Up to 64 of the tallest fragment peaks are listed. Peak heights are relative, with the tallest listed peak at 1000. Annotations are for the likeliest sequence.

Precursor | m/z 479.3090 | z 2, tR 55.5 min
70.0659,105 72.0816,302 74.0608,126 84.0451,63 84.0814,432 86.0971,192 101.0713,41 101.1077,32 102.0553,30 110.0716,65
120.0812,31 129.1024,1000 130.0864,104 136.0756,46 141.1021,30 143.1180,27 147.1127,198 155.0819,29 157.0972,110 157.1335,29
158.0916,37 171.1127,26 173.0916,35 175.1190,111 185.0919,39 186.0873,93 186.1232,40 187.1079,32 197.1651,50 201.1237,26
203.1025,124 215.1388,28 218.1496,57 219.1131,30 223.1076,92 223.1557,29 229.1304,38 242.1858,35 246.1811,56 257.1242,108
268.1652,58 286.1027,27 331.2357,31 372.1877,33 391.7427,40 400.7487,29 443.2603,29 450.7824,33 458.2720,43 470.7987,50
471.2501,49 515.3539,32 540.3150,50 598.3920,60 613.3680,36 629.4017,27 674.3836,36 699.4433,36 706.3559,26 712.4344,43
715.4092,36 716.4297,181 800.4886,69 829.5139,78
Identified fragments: 72.0816 -> Imm-V, 84.0814 -> Imm-K-NH3, 86.0971 -> Imm-L/I, 101.1077 -> a1+, 129.1024 -> y1-H2O+, 130.0864 -> y1-NH3+, 147.1127 -> y1+, 242.1858 -> b2+, 246.1811 -> y2+, 443.2603 -> b5+, 470.7987 -> precursor-NH3++, 515.3539 -> y5+, 613.3680 -> b7+, 629.4017 -> y7+, 712.4344 -> b8+, 716.4297 -> y8+, 829.5139 -> y9+
Proposed sequence: KLSGGVAVVK 99%
Molecular formula: C43H80N12O12; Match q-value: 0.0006; Specificity: one end was not made by the enzyme; Residues whose order the peaks leave open: V6-A7

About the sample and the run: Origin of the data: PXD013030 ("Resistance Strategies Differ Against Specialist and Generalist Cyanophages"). Sample conditions: organism: Synechococcus; treatment: cyanophage infection. The peptides result from digestion with trypsin. Fragmentation: HCD; instrument: Q Exactive.